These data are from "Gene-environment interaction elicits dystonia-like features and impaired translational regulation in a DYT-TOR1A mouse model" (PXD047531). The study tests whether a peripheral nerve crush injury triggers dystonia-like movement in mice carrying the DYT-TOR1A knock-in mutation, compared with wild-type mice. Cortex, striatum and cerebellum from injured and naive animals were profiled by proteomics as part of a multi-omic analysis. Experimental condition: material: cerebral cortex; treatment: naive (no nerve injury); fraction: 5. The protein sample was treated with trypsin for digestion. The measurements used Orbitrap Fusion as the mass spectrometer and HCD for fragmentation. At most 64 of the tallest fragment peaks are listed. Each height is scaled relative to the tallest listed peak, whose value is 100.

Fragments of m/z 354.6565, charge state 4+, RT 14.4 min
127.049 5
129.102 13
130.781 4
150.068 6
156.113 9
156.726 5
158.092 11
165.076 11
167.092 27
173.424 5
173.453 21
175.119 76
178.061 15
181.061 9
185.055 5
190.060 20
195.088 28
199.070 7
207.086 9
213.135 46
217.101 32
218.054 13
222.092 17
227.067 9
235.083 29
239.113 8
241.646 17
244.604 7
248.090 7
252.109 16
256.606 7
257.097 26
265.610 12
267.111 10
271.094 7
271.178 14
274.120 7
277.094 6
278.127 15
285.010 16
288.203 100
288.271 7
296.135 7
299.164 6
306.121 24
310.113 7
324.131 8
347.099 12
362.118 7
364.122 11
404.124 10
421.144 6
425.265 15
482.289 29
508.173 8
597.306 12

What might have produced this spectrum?
NHEGHEDDGHIR, probability 0.99

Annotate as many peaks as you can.
175.12	y1
288.20	y2
425.27	y3
213.14	y3^2
482.29	y4
241.65	y4^2
597.31	y5
299.16	y5^2
252.11	b2
158.09	y1-NH3
271.18	y2-NH3
235.08	b2-NH3
364.12	b3-NH3
421.14	b4-NH3
167.09	int. GH-CO
195.09	int. GH
239.11	int. HE-CO
267.11	int. HE
306.12	int. HEG-H2O
310.11	int. DGH
324.13	int. HEG

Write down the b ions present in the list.
b2.